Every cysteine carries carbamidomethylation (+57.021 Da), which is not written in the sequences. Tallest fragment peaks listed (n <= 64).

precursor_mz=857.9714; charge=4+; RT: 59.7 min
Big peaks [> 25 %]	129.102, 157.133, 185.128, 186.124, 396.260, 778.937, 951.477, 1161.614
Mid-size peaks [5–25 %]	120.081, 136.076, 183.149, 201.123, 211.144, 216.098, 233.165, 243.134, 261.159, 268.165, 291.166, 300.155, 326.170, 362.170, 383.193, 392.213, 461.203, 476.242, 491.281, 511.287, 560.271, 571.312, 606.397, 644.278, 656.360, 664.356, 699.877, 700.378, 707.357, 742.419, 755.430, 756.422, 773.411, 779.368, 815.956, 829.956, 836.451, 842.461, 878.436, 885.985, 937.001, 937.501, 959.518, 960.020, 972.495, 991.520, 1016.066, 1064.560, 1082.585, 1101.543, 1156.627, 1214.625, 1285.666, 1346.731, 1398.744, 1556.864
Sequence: IAIDDKVSKADLEIFVDPLGKPLPFSEVTGSK
How sure: almost certain
Calculated monoisotopic mass: 3427.8490 Da | Intensity explained: 86% | Protein match: AsmA family protein YhjG (yhjG, P37645) | Location: 173-204 | Taxon: Escherichia coli | Stretches of unproven order: I1-A2, I3-K6, K9-D11, L12-E13, P18-L19, G20-K21, P24-F25, S26-E27, G30-K32
Explained peaks: imm(F) at 120.08, y1-18 at 129.10, a2 at 157.13, PL-28 internal at 183.15, b2 at 185.13, GK internal at 186.12, VT internal at 201.12, PL internal at 211.14, IF-28 internal at 233.17, LE internal at 243.13, IF internal at 261.16, PLG internal at 268.17, y3 at 291.17, AID internal at 300.16, DPL internal at 326.17, FVD internal at 362.17, DPLG internal at 383.19, y4 at 392.21, PLGK internal at 396.26, PFSE internal at 461.20, y9^2 at 476.24, y5 at 491.28, PFSEV internal at 560.27, PLGKPL internal at 606.40, b6 at 656.36, b13^2 at 699.88, b13^2 iso1 at 700.38, y7 at 707.36, b7 at 755.43, b14^2 at 756.42, y15^2 at 778.94, b15^2 at 829.96, y16^2 at 836.45, b8 at 842.46, y17^2 at 885.99, b17^2 at 937.00, b17^2 iso1 at 937.50, y9 at 951.48, y18^2 at 959.52, y18^2 iso1 at 960.02, y19^2 at 1016.07, y10 at 1064.56, b11 at 1156.63, y11 at 1161.61, y13 at 1346.73, b13 at 1398.74, y15 at 1556.86

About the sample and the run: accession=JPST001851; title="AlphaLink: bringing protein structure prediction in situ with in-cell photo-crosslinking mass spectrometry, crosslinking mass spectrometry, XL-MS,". The sample was prepared from Escherichia coli. Recorded for this sample: run type: fraction series; strain: K12; material: cells; treatment: photo-leucine labelling and in-cell UV crosslinking; dose: 0.75 mM photo-leucine; time: 22 h growth; medium: M9 minimal medium with 0.2% glucose; extract: membrane fraction, crosslinked peptides enriched by SCX and SEC; fraction: SCX20_SEC6. The protease here was trypsin. Instrument | Orbitrap Fusion Lumos.